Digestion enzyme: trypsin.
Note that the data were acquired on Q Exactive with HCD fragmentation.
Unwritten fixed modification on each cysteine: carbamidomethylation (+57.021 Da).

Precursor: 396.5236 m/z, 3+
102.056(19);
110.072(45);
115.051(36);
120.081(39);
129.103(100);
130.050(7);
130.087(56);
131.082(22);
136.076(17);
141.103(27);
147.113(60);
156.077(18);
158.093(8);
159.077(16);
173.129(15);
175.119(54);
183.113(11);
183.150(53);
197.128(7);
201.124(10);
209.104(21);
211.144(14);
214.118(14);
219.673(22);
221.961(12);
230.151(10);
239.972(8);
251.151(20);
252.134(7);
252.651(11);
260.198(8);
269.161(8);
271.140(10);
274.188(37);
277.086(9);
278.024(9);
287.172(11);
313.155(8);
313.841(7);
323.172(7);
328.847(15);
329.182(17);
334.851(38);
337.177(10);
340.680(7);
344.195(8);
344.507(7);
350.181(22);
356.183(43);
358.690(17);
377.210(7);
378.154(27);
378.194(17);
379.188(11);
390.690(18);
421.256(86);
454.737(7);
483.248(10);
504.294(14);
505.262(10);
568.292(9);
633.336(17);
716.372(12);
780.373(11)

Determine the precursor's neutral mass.
1186.549 Da = 3 × (m/z − 1.00728).

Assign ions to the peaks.
175.12	y1 +R
274.19	y2 +V
421.26	y3 +F
568.29	y4 +M(ox)
344.20	b2 +TK(gg)
158.09	y1-NH3
504.29	y4-CH4SO
633.34	y5-CH4SO
780.37	y6-CH4SO
102.06	E immonium
120.08	F immonium

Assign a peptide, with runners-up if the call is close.
* TK(gg)M(ox)EM(ox)FVR | 0.99